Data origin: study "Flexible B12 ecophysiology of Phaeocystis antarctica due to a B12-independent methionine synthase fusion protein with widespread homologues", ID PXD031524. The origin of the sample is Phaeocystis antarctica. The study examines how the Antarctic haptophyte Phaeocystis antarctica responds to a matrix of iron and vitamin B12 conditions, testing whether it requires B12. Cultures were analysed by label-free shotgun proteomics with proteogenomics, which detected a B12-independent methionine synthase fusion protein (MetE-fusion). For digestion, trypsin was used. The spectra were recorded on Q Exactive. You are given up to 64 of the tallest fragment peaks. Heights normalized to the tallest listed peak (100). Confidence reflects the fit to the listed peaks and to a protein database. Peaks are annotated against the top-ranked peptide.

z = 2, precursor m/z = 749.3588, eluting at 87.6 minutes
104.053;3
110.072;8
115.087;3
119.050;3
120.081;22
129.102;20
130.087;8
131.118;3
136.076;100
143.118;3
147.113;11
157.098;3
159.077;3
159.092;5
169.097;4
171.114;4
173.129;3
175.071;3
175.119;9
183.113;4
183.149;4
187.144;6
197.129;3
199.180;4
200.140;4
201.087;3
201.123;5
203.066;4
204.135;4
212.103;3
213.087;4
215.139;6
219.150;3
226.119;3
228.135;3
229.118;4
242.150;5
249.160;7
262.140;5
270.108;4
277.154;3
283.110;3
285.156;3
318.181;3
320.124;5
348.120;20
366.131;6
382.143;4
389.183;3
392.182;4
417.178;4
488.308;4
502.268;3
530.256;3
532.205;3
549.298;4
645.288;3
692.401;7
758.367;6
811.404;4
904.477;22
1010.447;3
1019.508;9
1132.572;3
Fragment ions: 147.113 is y1 +K, 262.140 is y2 +D, 488.308 is y4 +LL, 692.401 is y6 +GF, 904.477 is y8 +PD, 1019.508 is y9 +D, 203.066 is b2 +DS, 366.131 is b3 +Y, 129.102 is y1-H2O, 130.087 is y1-NH3, 348.120 is b3-H2O, 175.071 is a2, 201.123 is internal-LD-CO, 213.087 is internal-DP, 229.118 is internal-LD, 249.160 is internal-YL-CO, 270.108 is internal-PDG, 277.154 is internal-YL, 318.181 is internal-GFL, 320.124 is internal-DGF, 392.182 is internal-YLD, 417.178 is internal-PDGF, 120.081 is imm. F, 136.076 is imm. Y
ID: DSYLDPDGFLLDK (secure, 99%)
Modified residues: none
Calculated monoisotopic mass: 1496.7035 Da
Error: -0.3 ppm
Matched intensity: 65%
Backbone bonds with an ion: 8 of 12
Source protein: CCT-beta (PANT1444_LOCUS19259, A0A7S0NE50)
Residues: 211-223
Taxon: Phaeocystis antarctica
Measured neutral mass: 1496.703 Da
Order not fixed by the main ion series: D1-S2, P6-D7, G8-F9